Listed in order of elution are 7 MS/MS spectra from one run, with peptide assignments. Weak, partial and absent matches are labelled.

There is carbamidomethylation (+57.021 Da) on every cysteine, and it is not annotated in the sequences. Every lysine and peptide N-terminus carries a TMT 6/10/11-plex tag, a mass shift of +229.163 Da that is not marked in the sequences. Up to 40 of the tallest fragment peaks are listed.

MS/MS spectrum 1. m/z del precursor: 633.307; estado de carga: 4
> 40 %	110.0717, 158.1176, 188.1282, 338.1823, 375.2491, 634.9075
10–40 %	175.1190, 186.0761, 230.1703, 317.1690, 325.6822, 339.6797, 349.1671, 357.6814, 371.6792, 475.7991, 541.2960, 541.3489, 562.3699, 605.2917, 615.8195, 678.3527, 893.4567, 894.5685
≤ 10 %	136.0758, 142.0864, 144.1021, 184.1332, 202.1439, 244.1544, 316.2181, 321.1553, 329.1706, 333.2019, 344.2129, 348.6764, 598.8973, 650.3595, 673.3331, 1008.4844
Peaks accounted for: 110.0717 = Imm-H, 136.0758 = Imm-Y, 175.1190 = y1, 230.1703 = whole tag, 316.2181 = a1, 321.1553 = y2-NH3, 338.1823 = y2, 344.2129 = b1, 371.6792 = b4++, 541.2960 = b3-CH4SO, 605.2917 = b3, 615.8195 = y7++, 673.3331 = y8++, 678.3527 = b4-CH4SO
Best candidate: NM[Oxidation]NHIQSDN[Deamidated]EYKQDYR (confidence 80%); something unlisted (confidence 20%)

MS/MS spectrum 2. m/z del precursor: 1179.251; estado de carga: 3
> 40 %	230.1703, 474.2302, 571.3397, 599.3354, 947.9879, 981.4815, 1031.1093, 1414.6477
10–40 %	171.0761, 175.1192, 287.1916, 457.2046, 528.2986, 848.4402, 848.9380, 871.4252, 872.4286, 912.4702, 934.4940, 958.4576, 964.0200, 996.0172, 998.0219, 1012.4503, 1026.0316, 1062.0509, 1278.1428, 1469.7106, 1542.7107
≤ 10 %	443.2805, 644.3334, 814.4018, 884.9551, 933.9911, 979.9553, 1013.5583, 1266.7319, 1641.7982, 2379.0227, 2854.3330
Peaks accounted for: 171.0761 = int. P[Oxidation]G, 175.1192 = y1, 230.1703 = whole tag, 287.1916 = b1, 443.2805 = a3, 457.2046 = y4-NH3, 474.2302 = y4, 528.2986 = b4, 571.3397 = a5, 599.3354 = b5, 644.3334 = y6, 814.4018 = y8, 848.4402 = b14++, 848.9380 = b14++ iso1, 871.4252 = y9, 872.4286 = y9 iso1, 912.4702 = b16++, 947.9879 = b17++, 958.4576 = y10, 981.4815 = b9, 1026.0316 = b19++, 1278.1428 = y27++, 1414.6477 = y16, 1542.7107 = y18, 1641.7982 = y19
Best candidate: GPSGAP[Oxidation]GPDGNKGEAGAVGAP[Oxidation]GSAGASGP[Oxidation]GGLP[Oxidation]GER (confidence 35%); something unlisted (confidence 65%)

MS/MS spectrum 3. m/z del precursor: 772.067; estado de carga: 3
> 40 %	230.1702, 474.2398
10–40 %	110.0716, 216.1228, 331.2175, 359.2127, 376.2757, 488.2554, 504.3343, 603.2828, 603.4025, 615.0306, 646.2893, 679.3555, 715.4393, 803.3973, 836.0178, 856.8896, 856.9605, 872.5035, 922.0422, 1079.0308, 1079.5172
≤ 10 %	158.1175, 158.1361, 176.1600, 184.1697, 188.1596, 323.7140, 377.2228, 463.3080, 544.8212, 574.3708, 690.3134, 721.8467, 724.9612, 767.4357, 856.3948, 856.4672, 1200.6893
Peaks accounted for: 110.0716 = Imm-H, 230.1702 = whole tag, 331.2175 = a1, 359.2127 = b1, 376.2757 = y1, 488.2554 = b2, 504.3343 = y2, 603.2828 = b3, 603.4025 = y3, 679.3555 = y9-NH3++, 690.3134 = b4, 721.8467 = b9++, 803.3973 = b5, 856.3948 = b12++, 856.8896 = b12++ iso1, 872.5035 = y6
Best candidate: EEDSLHW[Dioxidation]QRPGDVQK (confidence 85%); something unlisted (confidence 15%)
Calculated monoisotopic mass: 2313.1755 Da
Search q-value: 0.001
Protein: Pregnancy zone protein (Pzp, Q61838)
Residues: 1189-1203
Organism: Mus musculus
Order not fixed by the main ion series: H6-R9, P10-D12

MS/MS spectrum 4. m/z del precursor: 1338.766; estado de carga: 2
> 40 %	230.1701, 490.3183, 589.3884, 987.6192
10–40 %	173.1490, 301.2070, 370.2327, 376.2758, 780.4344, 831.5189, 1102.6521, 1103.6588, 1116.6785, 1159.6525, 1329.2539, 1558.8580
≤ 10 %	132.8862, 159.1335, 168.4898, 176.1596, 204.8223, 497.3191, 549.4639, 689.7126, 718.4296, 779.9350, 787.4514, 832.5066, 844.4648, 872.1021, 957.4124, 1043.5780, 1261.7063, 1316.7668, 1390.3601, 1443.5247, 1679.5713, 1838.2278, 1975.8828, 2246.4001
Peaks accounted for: 230.1701 = whole tag, 301.2070 = b1, 376.2758 = y1, 490.3183 = y3, 589.3884 = y4, 718.4296 = y5, 779.9350 = b10++, 780.4344 = b10++ iso1, 831.5189 = y6, 844.4648 = y14++, 987.6192 = b5, 1043.5780 = b15++, 1102.6521 = b6, 1103.6588 = b6 iso1, 1116.6785 = y9, 1329.2539 = prec-NH3++, 1558.8580 = b10
Best candidate: ATLKDDRGQDVSVLEVGGK selected as M+2 (confidence 90%)
Calculated monoisotopic mass: 2673.5270 Da
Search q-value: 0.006
Protein: Myomesin 2 (Myom2, Q14BI5)
Residues: 1200-1218
Organism: Mus musculus
Order not fixed by the main ion series: T2-D5, R7-D10, V11-V13

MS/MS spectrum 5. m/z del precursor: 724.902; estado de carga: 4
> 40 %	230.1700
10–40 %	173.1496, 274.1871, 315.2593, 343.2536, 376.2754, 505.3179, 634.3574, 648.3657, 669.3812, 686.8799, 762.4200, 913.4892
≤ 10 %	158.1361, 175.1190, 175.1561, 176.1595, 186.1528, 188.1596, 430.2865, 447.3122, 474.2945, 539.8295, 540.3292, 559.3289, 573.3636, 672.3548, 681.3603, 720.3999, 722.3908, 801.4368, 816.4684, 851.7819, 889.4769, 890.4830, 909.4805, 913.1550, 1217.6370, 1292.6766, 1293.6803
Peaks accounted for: 230.1700 = whole tag, 315.2593 = a1, 343.2536 = b1, 376.2754 = y1, 430.2865 = b2, 505.3179 = y2, 539.8295 = y5++, 540.3292 = b5++, 559.3289 = b3, 634.3574 = y3, 648.3657 = b7++, 686.8799 = y7++, 720.3999 = prec-NH3++++, 722.3908 = b4, 762.4200 = b9++, 851.7819 = y15+++, 909.4805 = b11++
Best candidate: LSEYKSELDYMSKEEK selected as M+1 (confidence 99%)
Calculated monoisotopic mass: 2894.5759 Da
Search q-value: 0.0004
Protein: Titin (Ttn, A2ASS6)
Residues: 34004-34019
Organism: Mus musculus
Order not fixed by the main ion series: S6-E7, L8-D9, Y10-M11, S12-K13

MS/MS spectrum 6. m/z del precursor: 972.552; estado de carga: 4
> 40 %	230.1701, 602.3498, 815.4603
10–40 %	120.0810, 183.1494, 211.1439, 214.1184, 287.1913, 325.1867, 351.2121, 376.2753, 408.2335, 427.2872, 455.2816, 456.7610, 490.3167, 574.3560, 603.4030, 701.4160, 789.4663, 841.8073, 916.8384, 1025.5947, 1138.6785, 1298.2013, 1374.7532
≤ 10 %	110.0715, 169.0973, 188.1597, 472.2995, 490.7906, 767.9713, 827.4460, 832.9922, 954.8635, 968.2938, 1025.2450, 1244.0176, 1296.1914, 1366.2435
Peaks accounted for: 120.0810 = Imm-F, 169.0973 = int. PA, 183.1494 = int. PL-CO, 211.1439 = int. PL, 214.1184 = int. VN, 230.1701 = whole tag, 287.1913 = b1, 325.1867 = int. NPL, 376.2753 = y1, 427.2872 = a3, 455.2816 = b3, 490.3167 = y2, 574.3560 = a4, 602.3498 = b4, 603.4030 = y3, 701.4160 = b5, 767.9713 = y9++, 789.4663 = y5, 815.4603 = b6, 827.4460 = int. PENKE, 916.8384 = y17+++, 1025.5947 = b8, 1138.6785 = b9, 1298.2013 = b19-NH3++, 1366.2435 = y17-NH3++, 1374.7532 = y17++
Best candidate: GPAFVNPLIPENKEEEELFKQGELNK selected as M+1 (confidence 90%)
Calculated monoisotopic mass: 3885.1699 Da
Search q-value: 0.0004
Protein: Acyl-coenzyme A thioesterase 9, mitochondrial (Acot9, Q9R0X4)
Residues: 212-237
Organism: Mus musculus
Order not fixed by the main ion series: P2-A3, P7-L8, P10-E17, L18-Q21, G22-E23

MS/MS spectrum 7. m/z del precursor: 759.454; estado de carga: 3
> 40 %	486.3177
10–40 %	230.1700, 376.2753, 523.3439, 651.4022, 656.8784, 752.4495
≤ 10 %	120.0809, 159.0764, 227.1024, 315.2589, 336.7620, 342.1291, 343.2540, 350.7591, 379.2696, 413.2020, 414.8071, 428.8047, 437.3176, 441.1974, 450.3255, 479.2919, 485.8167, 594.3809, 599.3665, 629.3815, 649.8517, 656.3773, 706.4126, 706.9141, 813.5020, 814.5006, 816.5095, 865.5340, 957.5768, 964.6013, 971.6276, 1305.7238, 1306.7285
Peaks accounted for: nothing assigned
Best candidate: no reliable match

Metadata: This one is from Mus musculus. Recorded for this sample: strain: C57BL/6 background; material: tibialis anterior muscle; health: mixed: healthy and Duchenne muscular dystrophy models; multiplexed genotypes: wild type, mdx, mdx52 (3 mice each); fraction: IEF fraction 59. The peptides result from digestion with trypsin. Mass spectrometer: Q Exactive. Fragmentation method: HCD.